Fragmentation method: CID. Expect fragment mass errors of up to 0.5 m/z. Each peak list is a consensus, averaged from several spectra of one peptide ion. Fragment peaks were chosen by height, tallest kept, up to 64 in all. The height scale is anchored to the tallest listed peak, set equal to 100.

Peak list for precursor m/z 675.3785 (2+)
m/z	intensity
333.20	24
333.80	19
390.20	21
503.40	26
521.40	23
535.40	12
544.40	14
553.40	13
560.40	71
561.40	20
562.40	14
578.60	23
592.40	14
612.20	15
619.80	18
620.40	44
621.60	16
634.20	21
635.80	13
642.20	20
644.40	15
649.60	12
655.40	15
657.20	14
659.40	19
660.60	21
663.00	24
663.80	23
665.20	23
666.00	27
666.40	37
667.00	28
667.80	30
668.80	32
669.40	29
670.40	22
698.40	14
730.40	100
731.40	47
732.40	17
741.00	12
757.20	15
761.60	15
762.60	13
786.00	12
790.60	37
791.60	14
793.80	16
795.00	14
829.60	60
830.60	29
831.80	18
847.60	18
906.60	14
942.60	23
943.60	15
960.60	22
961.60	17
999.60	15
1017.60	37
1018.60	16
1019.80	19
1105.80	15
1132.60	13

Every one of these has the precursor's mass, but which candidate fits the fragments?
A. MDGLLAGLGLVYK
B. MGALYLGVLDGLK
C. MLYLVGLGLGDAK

Answer: C (MLYLVGLGLGDAK).

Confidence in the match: very high, 99%
Marked peaks: 730.40 -> y8 | 560.40 -> y6 | 829.60 -> y9 | 731.40 -> y8 iso1 | 620.40 -> b5 | 1017.60 -> b10 | 790.60 -> b7 | 666.40 -> precursor-H2O++ | 830.60 -> y9 iso1 | 503.40 -> y5 or b4-H2O | 333.20 -> y3 | 942.60 -> y10 or b9-H2O | 521.40 -> b4 | 960.60 -> b9 | 390.20 -> y4 or b3-H2O | 561.40 -> y6 iso1 | 659.40 -> b6-H2O | 847.60 -> b8 | 961.60 -> b9 iso1 | 1018.60 -> b10 iso1 | 621.60 -> b5 iso1 | 655.40 -> y7-H2O | 999.60 -> b10-H2O | 1105.80 -> y11 | 592.40 -> a5 | 791.60 -> b7 iso1 | 1132.60 -> b11 | 553.40 -> y11++